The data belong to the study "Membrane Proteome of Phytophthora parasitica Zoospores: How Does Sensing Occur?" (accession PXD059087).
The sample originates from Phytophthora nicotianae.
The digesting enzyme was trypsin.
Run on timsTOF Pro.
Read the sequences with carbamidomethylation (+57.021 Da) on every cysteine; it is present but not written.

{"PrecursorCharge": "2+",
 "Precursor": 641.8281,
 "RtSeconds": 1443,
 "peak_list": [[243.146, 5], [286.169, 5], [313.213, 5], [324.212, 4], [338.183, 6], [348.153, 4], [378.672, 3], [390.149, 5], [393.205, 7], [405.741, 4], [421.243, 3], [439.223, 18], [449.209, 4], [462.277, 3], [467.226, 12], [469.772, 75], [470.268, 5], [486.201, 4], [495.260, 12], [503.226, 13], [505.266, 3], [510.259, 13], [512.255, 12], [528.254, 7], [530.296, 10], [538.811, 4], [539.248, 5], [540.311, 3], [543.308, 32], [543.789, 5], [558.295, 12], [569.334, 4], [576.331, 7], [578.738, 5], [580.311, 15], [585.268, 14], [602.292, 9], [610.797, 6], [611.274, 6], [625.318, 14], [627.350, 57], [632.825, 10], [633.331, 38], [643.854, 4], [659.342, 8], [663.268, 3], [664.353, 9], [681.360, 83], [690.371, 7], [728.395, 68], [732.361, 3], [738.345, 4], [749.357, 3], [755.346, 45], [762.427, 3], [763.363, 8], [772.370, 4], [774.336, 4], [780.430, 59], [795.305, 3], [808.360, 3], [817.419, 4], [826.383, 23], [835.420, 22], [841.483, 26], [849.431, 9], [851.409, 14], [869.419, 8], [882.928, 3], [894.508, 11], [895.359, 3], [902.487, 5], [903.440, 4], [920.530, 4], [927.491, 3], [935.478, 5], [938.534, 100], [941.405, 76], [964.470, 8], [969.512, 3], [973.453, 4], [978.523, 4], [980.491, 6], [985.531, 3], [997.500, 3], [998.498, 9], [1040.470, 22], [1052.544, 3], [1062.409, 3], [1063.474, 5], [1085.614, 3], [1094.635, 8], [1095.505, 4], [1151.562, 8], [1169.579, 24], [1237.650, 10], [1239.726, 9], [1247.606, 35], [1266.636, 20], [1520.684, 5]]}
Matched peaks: 338.183 = y2 | 467.226 = y3 | 580.311 = y4 | 681.360 = y5 | 780.430 = y6 | 998.498 = y7 | 503.226 = b4 | 602.292 = b5 | 980.491 = y7-H2O | 1095.505 = y8-NH3 | 1151.562 = y9-H2O | 486.201 = b4-NH3 | 585.268 = b5-NH3 | 632.825 = p-H2O 2+
Ranking: {"IGNW(+31.99)VTLEYR": "90%"}
Precursor error: +4.9 ppm
Share of listed intensity explained: 19%
Measured neutral mass: 1281.642 Da